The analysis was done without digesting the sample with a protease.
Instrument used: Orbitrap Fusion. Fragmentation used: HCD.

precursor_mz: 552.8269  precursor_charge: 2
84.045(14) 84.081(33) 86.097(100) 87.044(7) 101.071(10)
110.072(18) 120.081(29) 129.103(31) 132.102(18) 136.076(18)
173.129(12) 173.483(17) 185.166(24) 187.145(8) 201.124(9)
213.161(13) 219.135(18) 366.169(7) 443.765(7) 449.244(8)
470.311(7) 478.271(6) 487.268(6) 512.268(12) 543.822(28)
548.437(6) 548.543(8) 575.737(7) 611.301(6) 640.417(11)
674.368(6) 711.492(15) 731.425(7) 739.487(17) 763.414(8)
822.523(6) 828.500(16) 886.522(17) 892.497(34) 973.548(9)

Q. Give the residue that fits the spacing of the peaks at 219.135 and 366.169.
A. The two peaks differ by 147.034; this matches methionine (M) with oxidation, residue mass 147.035.

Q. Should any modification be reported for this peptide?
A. Yes, the peptide has oxidation on M8.

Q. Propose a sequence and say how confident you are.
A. VLTRIGVM(ox)SL
Posterior probability: 99%

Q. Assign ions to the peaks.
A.
mz,ion
86.097,immonium L/I
892.497,y8
543.822,parent-H2O(2+)
185.166,a2
219.135,y2
132.102,y1
739.487,b7
886.522,b8
828.500,y8-CH4SO
711.492,a7
213.161,b2
640.417,b6
973.548,b9
201.124,y2-H2O
443.765,b8(2+)
366.169,y3
470.311,b4
478.271,b9-H2O(2+)
822.523,b8-CH4SO

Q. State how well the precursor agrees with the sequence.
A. With a calculated m/z of 552.8259, the error comes to +1.8 ppm.